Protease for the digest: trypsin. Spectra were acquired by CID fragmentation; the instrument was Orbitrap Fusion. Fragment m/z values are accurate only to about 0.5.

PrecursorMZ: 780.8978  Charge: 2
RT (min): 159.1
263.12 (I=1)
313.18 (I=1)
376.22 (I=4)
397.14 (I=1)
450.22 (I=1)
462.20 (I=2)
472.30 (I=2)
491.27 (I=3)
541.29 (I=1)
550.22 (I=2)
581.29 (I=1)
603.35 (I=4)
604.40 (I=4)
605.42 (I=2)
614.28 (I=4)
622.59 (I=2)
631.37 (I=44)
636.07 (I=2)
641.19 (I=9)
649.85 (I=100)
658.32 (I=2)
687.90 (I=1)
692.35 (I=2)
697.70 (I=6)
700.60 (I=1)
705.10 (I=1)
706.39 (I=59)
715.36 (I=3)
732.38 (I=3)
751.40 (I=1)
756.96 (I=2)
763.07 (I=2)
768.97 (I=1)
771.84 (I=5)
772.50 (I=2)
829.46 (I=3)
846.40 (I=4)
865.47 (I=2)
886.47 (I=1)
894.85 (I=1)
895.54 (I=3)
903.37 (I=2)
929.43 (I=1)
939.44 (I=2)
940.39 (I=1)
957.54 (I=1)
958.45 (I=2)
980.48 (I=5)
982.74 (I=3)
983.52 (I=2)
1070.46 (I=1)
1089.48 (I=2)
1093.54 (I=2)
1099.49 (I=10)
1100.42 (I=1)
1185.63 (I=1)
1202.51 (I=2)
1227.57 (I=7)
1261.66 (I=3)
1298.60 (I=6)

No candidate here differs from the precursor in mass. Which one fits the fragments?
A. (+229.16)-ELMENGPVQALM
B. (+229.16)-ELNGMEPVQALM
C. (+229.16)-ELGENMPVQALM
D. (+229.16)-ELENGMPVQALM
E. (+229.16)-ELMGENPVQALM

Best fit: A

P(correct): 0.99
Identified fragments: 263.12 y2 | 462.20 y4 | 472.30 b2 | 603.35 b3 | 641.19 y6-NH3 | 715.36 y7 | 732.38 b4 | 771.84 parent-H2O^2+ | 846.40 b5 | 903.37 b6 | 958.45 y9 | 1099.49 b8 | 1100.42 b8 iso1 | 1227.57 b9 | 1298.60 b10